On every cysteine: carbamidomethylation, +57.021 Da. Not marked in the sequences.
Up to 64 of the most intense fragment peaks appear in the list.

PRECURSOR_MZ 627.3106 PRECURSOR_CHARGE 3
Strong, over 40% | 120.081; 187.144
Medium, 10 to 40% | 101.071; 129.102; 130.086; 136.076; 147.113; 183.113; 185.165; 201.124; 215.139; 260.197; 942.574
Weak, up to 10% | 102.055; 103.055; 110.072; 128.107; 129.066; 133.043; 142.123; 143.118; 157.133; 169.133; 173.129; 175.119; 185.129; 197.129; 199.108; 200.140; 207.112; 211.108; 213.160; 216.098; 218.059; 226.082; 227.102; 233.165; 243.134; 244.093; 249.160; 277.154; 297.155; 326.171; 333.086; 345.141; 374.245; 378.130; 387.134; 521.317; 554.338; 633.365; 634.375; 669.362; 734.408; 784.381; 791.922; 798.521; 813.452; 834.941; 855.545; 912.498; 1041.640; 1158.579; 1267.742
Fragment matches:
147.113	y1
260.197	y2
554.338	y4
669.362	y5
784.381	y6
215.139	b2
129.102	y1-18
130.086	y1-17
1158.579	y9-64
197.129	b2-18
187.144	a2
173.129	int. VT-28
183.113	int. VT-18
185.165	int. IV-28
201.124	int. VT
213.160	int. IV
216.098	int. TN
226.082	int. NE-18
244.093	int. NE
345.141	int. TNE
378.130	int. DDF
102.055	E immonium
120.081	F immonium
136.076	Y immonium
Candidate: TIVTNEYM[Oxidation]KDDFFIK
Conf.: 0.99
Mods: oxidation on M8; Elemental formula: C86H130N18O27S; Mass error: +1.4 ppm; Matched intensity: 66%; Source protein: Phosphatidylinositol transfer protein beta isoform (PITPNB, P48739); Protein's organism: Homo sapiens; Neutral mass: 1878.910 Da; Stretches of unproven order: T1-I2, V3-K9

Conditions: Sample from Homo sapiens. Protease for the digest: trypsin. Fragment ions were generated by HCD.